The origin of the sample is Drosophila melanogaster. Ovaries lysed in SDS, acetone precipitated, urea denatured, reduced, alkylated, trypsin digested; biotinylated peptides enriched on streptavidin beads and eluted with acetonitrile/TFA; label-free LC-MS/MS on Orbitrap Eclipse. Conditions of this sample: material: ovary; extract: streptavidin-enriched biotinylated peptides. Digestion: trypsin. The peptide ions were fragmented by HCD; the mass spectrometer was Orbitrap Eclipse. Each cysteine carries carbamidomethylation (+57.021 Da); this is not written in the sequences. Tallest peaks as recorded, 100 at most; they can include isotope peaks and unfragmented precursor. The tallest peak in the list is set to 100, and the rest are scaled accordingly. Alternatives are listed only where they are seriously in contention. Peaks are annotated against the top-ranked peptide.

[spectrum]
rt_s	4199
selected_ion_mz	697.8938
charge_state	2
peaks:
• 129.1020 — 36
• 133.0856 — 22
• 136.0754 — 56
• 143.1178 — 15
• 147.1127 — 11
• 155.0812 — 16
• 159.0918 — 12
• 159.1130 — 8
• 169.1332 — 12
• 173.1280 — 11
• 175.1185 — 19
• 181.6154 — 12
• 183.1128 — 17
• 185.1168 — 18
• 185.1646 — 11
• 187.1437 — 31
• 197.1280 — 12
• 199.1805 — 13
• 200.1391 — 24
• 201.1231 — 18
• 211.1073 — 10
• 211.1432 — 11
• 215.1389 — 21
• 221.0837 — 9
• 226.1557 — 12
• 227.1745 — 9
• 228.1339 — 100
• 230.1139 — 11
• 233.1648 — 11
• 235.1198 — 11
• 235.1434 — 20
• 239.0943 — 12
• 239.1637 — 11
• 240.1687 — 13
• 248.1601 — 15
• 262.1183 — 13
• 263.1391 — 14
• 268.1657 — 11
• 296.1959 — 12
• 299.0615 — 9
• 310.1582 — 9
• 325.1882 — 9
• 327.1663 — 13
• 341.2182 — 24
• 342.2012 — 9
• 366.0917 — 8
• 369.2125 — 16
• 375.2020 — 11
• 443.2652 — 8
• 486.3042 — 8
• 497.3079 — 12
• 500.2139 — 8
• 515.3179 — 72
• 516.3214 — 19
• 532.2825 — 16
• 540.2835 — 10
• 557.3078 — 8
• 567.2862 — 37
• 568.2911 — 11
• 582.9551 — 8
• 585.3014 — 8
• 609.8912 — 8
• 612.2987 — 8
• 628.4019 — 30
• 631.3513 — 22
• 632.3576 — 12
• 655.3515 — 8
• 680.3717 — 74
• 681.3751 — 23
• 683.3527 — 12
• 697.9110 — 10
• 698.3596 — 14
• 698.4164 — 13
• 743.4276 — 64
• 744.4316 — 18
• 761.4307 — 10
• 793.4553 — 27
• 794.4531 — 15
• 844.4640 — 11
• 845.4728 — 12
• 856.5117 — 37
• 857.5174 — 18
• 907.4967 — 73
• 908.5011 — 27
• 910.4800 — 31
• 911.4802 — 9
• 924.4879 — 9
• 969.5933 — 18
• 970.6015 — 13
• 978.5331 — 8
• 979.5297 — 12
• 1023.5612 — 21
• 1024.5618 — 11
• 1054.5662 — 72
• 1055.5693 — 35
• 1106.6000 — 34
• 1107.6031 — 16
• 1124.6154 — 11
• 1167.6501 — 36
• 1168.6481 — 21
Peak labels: 136.0754 -> Y immonium | 175.1185 -> y1 | 200.1391 -> a2 | 211.1073 -> b2-NH3 | 228.1339 -> b2 | 341.2182 -> b3 | 375.2020 -> internal NLF | 567.2862 -> y4 | 568.2911 -> y4 M+1 | 585.3014 -> b5-NH3 | 680.3717 -> y5 | 681.3751 -> y5 M+1 | 793.4553 -> y6 | 794.4531 -> y6 M+1 | 907.4967 -> y7 | 908.5011 -> y7 M+1 | 1054.5662 -> y8 | 1055.5693 -> y8 M+1 | 1167.6501 -> y9 | 1168.6481 -> y9 M+1
Peptide: INLFNIITQYR
Assignment confidence: 0.99
Chemical formula: C65H103N17O17; Theoretical neutral mass: 1393.7718 Da; Mass error: +0.9 ppm; Explained intensity: 36%; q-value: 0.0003; Protein match: Conserved oligomeric Golgi complex subunit 8 (Cog8, Q9VKH0); Location: 267-277; Species: Drosophila melanogaster